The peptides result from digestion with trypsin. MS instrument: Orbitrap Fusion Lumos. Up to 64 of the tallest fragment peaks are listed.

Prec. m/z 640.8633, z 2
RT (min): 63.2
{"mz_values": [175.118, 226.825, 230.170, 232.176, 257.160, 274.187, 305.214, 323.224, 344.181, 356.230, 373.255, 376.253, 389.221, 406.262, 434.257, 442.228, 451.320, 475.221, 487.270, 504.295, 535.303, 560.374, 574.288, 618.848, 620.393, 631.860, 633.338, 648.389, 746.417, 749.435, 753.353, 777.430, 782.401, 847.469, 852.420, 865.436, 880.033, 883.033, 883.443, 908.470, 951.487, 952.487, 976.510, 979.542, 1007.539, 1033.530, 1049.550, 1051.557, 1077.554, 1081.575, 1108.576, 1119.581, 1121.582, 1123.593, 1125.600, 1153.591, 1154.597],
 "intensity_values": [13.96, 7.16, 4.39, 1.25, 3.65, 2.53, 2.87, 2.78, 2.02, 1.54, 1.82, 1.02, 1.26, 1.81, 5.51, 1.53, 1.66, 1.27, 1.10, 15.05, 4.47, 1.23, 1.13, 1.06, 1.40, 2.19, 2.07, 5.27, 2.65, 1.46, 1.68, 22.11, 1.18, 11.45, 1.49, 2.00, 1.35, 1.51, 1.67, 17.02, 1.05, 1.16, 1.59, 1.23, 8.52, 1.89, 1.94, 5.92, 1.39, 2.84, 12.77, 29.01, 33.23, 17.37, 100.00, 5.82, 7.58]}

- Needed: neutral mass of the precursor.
  Multiplying (m/z − 1.00728) by 2 gives a neutral mass of 1279.712 Da.

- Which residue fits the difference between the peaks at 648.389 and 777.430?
  Gap 129.041: glutamate (E), residue mass 129.043.

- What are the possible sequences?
  (+304.21)-ETLEMVVR
Assignment confidence: 0.99
Not ruled out: none

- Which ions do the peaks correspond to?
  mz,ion
175.118,y(1)
257.160,y(2)-NH3
274.187,y(2)
305.214,cleaved tag
344.181,internal TLE
356.230,y(3)-NH3
373.255,y(3)
406.262,a(1)
434.257,b(1)
475.221,internal TLEM
487.270,y(4)-NH3
504.295,y(4)
535.303,b(2)
620.393,a(3)
631.860,parent-H2O++
633.338,y(5)
648.389,b(3)
746.417,y(6)
749.435,a(4)
777.430,b(4)
847.469,y(7)
908.470,b(5)
979.542,a(6)
1007.539,b(6)

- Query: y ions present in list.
  y1, y2, y3, y4, y5, y6 and y7.

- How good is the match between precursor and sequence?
  The error is -0.8 ppm relative to the theoretical m/z of 640.8638.

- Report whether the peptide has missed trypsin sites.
  There are none.